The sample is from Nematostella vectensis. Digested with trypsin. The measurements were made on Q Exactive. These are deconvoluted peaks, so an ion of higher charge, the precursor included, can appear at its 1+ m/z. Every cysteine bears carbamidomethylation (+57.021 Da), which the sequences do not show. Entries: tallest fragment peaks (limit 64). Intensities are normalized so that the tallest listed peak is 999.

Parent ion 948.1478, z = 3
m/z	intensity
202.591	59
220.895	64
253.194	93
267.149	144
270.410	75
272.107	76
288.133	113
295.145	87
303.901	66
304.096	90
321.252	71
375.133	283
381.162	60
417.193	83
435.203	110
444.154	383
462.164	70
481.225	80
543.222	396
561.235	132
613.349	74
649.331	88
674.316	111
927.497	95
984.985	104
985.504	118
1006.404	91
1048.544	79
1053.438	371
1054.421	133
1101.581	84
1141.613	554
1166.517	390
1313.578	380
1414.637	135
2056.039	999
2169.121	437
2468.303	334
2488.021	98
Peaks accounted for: 927.497 (y17^2+) | 2056.039 (y19) | 2169.121 (y20) | 1141.613 (y21^2+) | 2468.303 (y23) | 304.096 (b2) | 375.133 (b3) | 462.164 (b4) | 561.235 (b5) | 674.316 (b6) | 1101.581 (y10-NH3) | 444.154 (b4-H2O) | 543.222 (b5-H2O)
Best candidate: (+43.01)-EMASVLISDLYGSTLTRPDIASGFQK (possible, 40%)
Observed mass: 2841.422 Da